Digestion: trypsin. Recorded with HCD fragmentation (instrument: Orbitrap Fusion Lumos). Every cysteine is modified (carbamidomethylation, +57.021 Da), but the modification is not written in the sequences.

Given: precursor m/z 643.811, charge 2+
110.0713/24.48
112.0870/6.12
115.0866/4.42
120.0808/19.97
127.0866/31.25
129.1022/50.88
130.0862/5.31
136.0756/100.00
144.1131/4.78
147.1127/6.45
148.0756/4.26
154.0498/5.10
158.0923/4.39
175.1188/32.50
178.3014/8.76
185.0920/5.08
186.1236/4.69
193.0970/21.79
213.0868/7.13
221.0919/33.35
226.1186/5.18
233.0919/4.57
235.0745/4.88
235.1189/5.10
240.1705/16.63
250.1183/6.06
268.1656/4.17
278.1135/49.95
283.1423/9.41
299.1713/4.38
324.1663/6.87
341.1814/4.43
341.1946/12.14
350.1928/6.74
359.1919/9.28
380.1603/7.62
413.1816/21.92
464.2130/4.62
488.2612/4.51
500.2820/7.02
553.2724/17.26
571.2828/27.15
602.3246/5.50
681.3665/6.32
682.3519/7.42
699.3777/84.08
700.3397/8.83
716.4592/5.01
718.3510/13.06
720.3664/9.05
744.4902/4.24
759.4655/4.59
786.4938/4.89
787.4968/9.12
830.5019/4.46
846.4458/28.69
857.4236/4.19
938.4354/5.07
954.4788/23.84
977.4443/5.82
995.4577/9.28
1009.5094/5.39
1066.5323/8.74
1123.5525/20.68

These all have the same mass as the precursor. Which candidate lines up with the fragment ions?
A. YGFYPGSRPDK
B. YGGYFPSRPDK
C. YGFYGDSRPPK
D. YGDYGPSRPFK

Answer B: YGGYFPSRPDK. The b and y ion matches total 6 for A, 11 for B, 6 for C and 4 for D.

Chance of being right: 0.99
Explained peaks:
| m/z | ion |
|---|---|
| 112.0870 | R-NH3 immonium |
| 120.0808 | F immonium |
| 129.1022 | y1-H2O |
| 130.0862 | y1-NH3 |
| 136.0756 | Y immonium |
| 147.1127 | y1 |
| 185.0920 | int. PS |
| 193.0970 | a2 |
| 213.0868 | int. PD |
| 221.0919 | b2 |
| 250.1183 | a3 |
| 278.1135 | b3 |
| 341.1814 | y3-H2O |
| 341.1946 | int. PSR |
| 350.1928 | y6++ |
| 359.1919 | y3 |
| 488.2612 | int. FPSR |
| 553.2724 | y10-H2O++ |
| 602.3246 | y5 |
| 681.3665 | y6-H2O |
| 682.3519 | y6-NH3 |
| 699.3777 | y6 |
| 846.4458 | y7 |
| 1009.5094 | y8 |
| 1066.5323 | y9 |
| 1123.5525 | y10 |